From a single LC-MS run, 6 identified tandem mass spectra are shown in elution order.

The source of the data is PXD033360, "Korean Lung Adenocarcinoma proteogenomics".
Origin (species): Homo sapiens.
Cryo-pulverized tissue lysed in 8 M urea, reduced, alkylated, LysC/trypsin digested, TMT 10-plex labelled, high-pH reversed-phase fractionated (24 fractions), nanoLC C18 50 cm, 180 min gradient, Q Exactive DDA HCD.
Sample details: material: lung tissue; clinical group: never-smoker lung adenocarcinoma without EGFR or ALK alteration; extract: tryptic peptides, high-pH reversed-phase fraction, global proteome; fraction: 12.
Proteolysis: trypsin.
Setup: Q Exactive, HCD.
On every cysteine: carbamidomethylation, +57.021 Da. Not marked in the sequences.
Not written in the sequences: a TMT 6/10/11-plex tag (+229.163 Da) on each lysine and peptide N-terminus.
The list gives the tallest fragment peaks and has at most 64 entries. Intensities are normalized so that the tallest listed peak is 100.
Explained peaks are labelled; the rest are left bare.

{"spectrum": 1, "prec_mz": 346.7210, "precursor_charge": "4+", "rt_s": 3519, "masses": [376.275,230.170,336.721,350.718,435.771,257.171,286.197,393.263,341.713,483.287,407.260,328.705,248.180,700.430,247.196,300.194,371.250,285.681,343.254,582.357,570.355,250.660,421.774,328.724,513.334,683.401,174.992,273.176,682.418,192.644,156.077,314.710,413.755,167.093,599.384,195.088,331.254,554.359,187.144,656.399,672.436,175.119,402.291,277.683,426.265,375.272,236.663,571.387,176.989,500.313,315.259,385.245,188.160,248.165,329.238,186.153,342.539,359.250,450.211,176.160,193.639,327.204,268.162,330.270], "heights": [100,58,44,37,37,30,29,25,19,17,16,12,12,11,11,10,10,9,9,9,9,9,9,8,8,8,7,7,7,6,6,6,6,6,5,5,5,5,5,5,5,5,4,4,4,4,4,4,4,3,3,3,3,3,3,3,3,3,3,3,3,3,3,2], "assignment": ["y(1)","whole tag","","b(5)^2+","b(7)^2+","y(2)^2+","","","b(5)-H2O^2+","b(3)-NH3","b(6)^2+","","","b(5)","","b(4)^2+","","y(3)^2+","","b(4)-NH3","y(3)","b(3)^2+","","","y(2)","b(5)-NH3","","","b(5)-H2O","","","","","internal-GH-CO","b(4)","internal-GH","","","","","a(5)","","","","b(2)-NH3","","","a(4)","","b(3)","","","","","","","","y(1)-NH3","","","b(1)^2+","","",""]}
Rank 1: RGGVTLGHK via the M+1 peak
Probability: 0.99

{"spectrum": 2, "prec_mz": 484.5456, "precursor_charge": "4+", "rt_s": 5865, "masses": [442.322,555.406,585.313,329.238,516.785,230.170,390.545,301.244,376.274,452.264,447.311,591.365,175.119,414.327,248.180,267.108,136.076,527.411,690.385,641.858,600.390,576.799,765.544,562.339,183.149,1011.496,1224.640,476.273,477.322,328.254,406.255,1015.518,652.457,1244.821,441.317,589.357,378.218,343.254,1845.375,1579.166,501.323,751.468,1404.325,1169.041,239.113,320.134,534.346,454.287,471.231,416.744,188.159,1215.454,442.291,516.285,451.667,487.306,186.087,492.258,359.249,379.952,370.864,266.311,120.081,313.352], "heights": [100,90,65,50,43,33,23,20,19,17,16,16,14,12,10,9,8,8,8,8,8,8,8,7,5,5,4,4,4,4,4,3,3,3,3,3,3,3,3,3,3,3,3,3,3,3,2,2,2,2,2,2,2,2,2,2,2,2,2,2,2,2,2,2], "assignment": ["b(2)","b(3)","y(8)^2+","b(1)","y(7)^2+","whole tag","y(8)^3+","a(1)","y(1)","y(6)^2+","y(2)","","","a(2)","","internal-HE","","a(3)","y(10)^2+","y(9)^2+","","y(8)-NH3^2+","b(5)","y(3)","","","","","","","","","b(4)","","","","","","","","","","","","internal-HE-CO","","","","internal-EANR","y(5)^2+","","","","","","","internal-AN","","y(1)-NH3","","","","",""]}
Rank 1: VLIPIHEANRDAK via the M+1 peak
Probability: 0.99

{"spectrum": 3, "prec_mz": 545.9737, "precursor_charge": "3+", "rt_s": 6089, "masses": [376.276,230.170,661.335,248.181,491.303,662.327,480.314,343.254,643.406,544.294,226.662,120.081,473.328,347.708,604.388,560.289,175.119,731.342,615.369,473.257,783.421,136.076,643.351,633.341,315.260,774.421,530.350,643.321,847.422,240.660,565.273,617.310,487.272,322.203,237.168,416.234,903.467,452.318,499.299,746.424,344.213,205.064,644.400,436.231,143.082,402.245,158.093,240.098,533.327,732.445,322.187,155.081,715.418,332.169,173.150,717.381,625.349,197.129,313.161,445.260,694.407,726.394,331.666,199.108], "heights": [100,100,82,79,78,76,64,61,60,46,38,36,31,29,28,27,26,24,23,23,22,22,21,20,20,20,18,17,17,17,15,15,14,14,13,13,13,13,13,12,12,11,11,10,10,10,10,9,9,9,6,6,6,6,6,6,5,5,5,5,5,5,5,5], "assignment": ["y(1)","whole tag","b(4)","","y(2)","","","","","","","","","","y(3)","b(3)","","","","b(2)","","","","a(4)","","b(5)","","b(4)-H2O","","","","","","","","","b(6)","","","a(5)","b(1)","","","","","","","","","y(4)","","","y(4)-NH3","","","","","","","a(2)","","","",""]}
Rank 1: NESTIEQIDK via the M+1 peak
Probability: 0.99

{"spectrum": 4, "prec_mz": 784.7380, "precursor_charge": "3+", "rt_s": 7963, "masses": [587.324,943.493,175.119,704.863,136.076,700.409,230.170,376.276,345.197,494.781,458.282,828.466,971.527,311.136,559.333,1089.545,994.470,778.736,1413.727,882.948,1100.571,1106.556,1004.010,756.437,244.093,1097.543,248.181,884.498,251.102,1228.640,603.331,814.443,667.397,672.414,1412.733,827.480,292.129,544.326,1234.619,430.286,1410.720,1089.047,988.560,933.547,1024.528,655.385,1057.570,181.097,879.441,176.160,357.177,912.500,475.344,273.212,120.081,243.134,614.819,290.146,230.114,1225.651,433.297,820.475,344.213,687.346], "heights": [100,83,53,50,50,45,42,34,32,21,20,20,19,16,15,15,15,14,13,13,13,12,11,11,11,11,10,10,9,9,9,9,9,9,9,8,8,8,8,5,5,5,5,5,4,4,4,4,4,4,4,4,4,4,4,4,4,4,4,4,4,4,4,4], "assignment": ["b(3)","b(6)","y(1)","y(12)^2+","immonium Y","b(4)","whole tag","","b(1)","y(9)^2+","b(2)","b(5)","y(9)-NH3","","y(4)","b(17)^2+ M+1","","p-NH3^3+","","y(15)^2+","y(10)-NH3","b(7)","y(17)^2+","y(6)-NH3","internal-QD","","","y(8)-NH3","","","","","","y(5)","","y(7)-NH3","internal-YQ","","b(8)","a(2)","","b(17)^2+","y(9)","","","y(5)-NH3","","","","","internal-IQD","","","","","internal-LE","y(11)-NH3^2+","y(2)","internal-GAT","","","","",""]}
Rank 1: DLEIQDYQESGATLIRDR via the M+1 peak
Probability: 0.99

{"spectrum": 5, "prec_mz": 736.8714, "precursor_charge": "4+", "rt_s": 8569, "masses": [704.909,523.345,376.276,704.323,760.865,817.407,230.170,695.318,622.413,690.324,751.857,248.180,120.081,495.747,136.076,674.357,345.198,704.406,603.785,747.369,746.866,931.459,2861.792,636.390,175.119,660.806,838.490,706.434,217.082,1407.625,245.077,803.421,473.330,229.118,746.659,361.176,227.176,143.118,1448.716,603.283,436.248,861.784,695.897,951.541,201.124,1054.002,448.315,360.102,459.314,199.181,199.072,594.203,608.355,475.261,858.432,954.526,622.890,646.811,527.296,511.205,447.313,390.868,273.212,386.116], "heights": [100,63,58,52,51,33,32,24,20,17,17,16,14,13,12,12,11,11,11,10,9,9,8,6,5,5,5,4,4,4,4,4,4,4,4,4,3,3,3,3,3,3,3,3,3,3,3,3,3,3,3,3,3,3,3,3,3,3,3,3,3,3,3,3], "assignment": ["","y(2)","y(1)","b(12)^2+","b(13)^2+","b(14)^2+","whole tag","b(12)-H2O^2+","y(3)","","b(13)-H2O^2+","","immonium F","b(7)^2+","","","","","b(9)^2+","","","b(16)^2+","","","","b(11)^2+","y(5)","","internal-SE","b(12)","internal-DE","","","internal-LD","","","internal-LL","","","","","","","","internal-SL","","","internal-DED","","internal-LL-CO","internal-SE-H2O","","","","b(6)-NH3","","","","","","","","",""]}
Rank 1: SSRPSMDSEGGSLLLDEDSEVFK via the M+1 peak
Probability: 0.99

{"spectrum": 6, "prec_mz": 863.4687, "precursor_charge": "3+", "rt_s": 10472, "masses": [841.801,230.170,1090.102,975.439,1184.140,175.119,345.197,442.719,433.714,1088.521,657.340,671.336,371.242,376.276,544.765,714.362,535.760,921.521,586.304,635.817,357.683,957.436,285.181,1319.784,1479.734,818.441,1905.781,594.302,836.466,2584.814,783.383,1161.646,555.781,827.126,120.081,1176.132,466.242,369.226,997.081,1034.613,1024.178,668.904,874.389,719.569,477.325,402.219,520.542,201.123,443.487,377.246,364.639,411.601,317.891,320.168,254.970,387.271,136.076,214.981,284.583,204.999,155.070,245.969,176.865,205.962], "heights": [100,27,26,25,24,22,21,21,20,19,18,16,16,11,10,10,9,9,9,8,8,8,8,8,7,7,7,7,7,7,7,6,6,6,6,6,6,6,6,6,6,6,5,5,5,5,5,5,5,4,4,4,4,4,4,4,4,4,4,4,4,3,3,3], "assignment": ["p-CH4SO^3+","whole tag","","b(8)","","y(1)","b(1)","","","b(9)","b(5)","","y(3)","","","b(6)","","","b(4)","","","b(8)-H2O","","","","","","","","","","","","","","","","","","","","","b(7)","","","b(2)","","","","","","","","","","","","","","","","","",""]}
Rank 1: DGPSAGCTIVTALLSLAM[+15.9949]GRPVR via the M+1 peak
Probability: 0.90